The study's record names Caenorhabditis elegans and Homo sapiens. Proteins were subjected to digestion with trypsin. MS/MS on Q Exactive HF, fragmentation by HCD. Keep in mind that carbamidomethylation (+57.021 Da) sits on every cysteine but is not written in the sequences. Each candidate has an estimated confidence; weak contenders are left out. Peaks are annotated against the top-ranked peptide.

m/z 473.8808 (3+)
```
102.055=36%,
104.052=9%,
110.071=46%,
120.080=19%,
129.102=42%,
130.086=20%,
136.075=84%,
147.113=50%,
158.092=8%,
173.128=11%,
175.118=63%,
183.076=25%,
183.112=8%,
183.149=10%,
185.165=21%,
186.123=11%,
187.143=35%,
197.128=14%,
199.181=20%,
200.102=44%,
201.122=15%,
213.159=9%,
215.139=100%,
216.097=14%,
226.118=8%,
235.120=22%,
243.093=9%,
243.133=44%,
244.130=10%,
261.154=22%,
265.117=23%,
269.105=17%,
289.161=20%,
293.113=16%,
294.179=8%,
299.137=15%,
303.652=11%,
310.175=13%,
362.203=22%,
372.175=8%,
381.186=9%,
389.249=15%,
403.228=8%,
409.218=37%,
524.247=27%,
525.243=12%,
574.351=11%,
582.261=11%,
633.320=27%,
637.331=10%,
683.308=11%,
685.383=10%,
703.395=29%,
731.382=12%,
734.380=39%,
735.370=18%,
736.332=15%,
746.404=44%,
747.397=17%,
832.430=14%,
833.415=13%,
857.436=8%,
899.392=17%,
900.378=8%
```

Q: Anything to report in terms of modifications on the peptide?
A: Yes, the peptide carries oxidation on M3.

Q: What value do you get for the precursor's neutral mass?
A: First m/z − 1.00728, then × 3: 1418.621 Da.

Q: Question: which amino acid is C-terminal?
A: Arginine (R).

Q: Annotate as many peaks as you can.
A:
imm E	102.055
imm M	104.052
imm H	110.071
imm Y	136.075
y1-NH3	158.092
y1	175.118
a2	216.097
b5++	293.113
y3	409.218
y4	524.247
y5	637.331
y6	734.380

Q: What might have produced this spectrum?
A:
#1 NEM[Oxidation]GHTPLDYAR 0.99

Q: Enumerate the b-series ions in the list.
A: b5.

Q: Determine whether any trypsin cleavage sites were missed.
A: None were missed.

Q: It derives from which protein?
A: Mitochondrial disaggregase (CLPB, Q9H078, Homo sapiens), residues 296 to 307.

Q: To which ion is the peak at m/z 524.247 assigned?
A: That peak, m/z 524.247, is y4: the last 4 residues (DYAR), charge 1+.